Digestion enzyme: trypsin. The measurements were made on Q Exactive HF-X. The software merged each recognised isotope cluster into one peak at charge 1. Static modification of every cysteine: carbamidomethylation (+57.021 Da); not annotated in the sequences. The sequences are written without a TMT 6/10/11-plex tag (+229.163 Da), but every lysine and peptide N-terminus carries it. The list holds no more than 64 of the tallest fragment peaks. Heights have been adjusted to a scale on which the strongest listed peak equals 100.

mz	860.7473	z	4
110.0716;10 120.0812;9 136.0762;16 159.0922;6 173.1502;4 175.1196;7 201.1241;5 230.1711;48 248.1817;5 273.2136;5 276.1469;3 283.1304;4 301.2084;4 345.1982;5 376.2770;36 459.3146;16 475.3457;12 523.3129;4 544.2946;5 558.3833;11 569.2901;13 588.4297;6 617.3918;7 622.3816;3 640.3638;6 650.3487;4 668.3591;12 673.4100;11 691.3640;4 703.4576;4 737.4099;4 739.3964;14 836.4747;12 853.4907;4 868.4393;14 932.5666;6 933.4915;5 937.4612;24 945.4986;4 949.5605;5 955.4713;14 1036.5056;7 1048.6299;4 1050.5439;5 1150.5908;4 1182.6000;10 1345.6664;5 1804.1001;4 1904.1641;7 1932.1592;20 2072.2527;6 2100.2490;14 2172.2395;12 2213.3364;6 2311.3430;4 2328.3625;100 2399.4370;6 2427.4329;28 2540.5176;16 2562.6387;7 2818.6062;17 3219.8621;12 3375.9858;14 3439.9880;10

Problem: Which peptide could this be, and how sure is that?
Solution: ANEFLEVGKKQPALDVLYDVM[Oxidation]K [0.99]

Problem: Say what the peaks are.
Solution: 120.0812 = immonium F | 136.0762 = immonium Y | 230.1711 = tag ion | 273.2136 = a1 | 301.2084 = b1 | 376.2770 = y1 | 459.3146 = y2-CH4SO | 523.3129 = y2 | 544.2946 = b3 | 558.3833 = y3-CH4SO | 622.3816 = y3 | 673.4100 = y4-CH4SO | 691.3640 = b4 | 737.4099 = y4 | 836.4747 = y5-CH4SO | 933.4915 = b6 | 949.5605 = y6-CH4SO | 1048.6299 = y7-CH4SO | 1804.1001 = b10 | 1904.1641 = a11 | 1932.1592 = b11 | 2072.2527 = a13 | 2100.2490 = b13 | 2213.3364 = b14 | 2311.3430 = b15-NH3 | 2328.3625 = b15 | 2399.4370 = a16 | 2427.4329 = b16 | 2540.5176 = b17 | 2818.6062 = b19 | 3439.9880 = prec

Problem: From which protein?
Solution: Eukaryotic translation initiation factor 3 subunit A (EIF3A, Q14152), residues 15 to 36.

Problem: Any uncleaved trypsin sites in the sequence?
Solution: Missed sites: 2, after K9 and K10.